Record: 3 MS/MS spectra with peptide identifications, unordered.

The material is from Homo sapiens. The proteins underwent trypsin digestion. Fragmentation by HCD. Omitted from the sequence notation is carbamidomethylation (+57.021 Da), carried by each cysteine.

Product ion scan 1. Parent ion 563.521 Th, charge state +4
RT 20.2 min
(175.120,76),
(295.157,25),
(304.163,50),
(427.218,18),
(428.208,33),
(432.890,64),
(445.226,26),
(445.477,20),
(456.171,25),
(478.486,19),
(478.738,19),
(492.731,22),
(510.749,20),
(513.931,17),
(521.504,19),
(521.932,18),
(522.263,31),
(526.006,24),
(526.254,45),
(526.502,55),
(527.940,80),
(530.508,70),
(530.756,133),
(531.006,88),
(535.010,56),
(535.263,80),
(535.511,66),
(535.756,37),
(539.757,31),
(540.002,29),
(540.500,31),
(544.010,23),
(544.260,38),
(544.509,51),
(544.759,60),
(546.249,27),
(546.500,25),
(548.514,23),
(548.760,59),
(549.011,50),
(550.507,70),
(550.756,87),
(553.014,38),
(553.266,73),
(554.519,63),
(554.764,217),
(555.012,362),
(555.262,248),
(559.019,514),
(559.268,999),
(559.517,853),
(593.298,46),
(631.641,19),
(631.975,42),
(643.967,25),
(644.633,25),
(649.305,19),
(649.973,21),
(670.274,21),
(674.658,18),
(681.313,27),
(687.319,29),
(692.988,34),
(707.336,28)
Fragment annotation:
mz,ion
175.120,y1 +R
304.163,y2 +E
295.157,y4++ +RE
428.208,y6++ +HE
492.731,y7++ +E
432.890,y9+++ +RR
527.940,y11+++ +RE
478.486,y14++++ +DVD
510.749,y15++++ +E
535.010,y16++++ +P
456.171,b4
670.274,b6 +VD
649.973,b15+++
692.988,b16+++ +E
559.019,parent-H2O++++
559.268,parent-NH3++++
478.738,y14++++ isotope
535.263,y16++++ isotope
535.511,y16++++ 2nd isotope
559.517,parent-NH3++++ isotope
Assignment: NPEDVDRERREHEREER
P(correct): 98%
Other contenders: nothing close
Elemental formula: C88H143N35O35
Backbone bonds with an ion: 11 of 16

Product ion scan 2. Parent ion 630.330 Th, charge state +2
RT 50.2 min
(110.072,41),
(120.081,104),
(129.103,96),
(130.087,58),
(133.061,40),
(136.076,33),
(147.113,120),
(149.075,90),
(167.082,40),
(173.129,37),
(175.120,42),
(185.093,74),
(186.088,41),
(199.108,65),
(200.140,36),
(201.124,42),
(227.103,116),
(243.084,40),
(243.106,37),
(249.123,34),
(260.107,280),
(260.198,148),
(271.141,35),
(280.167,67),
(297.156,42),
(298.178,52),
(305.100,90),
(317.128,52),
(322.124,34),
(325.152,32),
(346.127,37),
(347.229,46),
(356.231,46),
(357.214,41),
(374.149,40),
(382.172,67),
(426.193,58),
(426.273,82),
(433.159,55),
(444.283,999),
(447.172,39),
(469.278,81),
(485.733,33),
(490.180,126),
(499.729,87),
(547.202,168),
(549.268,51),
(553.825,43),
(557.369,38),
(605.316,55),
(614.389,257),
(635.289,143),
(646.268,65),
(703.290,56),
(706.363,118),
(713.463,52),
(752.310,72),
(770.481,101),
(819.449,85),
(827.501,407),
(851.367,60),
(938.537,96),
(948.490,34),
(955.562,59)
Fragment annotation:
mz,ion
147.113,y1 +K
260.198,y2 +I
347.229,y3 +S
444.283,y4 +P
557.369,y5 +I
614.389,y6 +G
713.463,y7 +V
770.481,y8 +G
827.501,y9 +G
955.562,y10 +Q
305.100,b2 +(ac)-MM
433.159,b3 +Q
490.180,b4 +G
547.202,b5 +G
646.268,b6 +V
703.290,b7 +G
129.103,y1-H2O
130.087,y1-NH3
426.273,y4-H2O
938.537,y10-NH3
469.278,y10-H2O++
167.082,int(PS-H2O)
173.129,int(SI-CO)
185.093,int(PS)
186.088,int(QG)
201.124,int(SI)
260.107,int(MQ)
271.141,int(GGVG)
280.167,int(IPS-H2O)
298.178,int(IPS)
317.128,int(MQG)
374.149,int(MQGG)
Assignment: (ac)-MMQGGVGIPSIK
P(correct): 99%
Other contenders: nothing close
Elemental formula: C54H94N14O16S2
Backbone bonds with an ion: 10 of 11

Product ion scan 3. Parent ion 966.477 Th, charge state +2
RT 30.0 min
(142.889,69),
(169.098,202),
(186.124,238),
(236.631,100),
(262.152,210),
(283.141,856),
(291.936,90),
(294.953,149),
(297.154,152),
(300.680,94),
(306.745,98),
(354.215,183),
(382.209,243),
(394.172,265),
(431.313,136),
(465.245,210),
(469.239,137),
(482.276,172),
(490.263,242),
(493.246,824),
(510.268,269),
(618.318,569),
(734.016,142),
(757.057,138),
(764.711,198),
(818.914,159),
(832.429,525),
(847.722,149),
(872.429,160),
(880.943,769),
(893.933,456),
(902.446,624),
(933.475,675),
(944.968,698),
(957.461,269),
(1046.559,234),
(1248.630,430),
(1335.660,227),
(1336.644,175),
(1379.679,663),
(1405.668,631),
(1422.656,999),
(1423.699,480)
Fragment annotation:
mz,ion
262.152,y2 +SR
490.263,y4 +EV
618.318,y5 +Q
832.429,y7 +GR(cit)
933.475,y8 +T
1046.559,y9 +L
1248.630,y11 +SD
1335.660,y12 +S
1422.656,y13 +S
902.446,y17++
297.154,b4
510.268,b6 +NV
1405.668,y13-NH3
893.933,y17-NH3++
394.172,b5-NH3
493.246,b6-NH3
482.276,a6
957.461,parent-H2O++
169.098,int(AP)
283.141,int(PAN)
382.209,int(PANV)
469.239,int(PANVS)
Assignment: GAPANVSSSDLTGR(cit)QEVSR
P(correct): 90%
Other contenders: GAPANVSSSDLTGRQ(deam)EVSR 5%
The site of the modification is ambiguous.
Elemental formula: C77H130N26O32
Backbone bonds with an ion: 11 of 18